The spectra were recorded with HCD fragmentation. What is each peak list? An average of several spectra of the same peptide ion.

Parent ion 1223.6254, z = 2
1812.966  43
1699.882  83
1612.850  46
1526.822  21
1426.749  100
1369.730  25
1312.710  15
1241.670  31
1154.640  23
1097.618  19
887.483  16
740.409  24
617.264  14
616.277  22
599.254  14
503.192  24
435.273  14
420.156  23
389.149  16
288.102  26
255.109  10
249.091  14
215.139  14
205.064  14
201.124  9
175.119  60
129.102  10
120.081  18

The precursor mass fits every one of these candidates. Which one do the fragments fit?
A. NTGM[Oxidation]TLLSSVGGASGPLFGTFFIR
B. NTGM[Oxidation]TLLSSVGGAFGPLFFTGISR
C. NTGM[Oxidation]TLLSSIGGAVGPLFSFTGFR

NTGM[Oxidation]TLLSSVGGASGPLFGTFFIR (A). Matched fragment ions of the b and y series: 14 for A, 9 for B and 5 for C.

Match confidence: 0.99
Assignments: imm F = 120.08; y1 = 175.12; int(LS) = 201.12; int(GM[Oxidation]) = 205.06; int(TL) = 215.14; int(M[Oxidation]T) = 249.09; b3-H2O = 255.11; b4 = 420.16; y3 = 435.27; b5-H2O = 503.19; b6-H2O = 616.28; b6-NH3 = 617.26; y6 = 740.41; y7 = 887.48; y9 = 1097.62; y10 = 1154.64; y11 = 1241.67; y12 = 1312.71; y13 = 1369.73; y14 = 1426.75; y16 = 1612.85; y17 = 1699.88; y18 = 1812.97